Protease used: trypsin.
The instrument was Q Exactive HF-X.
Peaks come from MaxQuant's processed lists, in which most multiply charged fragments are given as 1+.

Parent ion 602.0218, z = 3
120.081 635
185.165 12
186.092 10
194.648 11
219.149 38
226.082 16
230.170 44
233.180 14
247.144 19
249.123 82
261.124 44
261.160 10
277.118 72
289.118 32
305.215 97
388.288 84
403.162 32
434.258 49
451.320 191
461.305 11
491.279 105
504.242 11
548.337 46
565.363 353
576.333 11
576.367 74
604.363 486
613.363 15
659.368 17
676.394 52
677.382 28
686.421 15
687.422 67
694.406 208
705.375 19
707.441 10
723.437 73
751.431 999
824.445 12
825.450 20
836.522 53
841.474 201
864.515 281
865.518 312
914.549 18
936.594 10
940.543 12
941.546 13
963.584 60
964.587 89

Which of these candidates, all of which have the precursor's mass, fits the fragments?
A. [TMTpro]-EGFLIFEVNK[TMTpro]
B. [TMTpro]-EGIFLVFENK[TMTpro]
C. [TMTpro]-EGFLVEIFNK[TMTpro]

The answer is B.

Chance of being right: 99%
Fragment annotation:
y1	451.320
y2	565.363
y3	694.406
y4	841.474
y5	940.543
b1	434.258
b2	491.279
b3	604.363
b4	751.431
b5	864.515
b6	963.584
y2-NH3	548.337
y3-H2O	676.394
y3-NH3	677.382
y4-NH3	824.445
a3	576.367
a4	723.437
a5	836.522
internal VF-CO	219.149
internal VF	247.144
internal FE-CO	249.123
internal IF	261.160
internal FE	277.118
imm(F)	120.081
whole tag	305.215
y5 isotope	941.546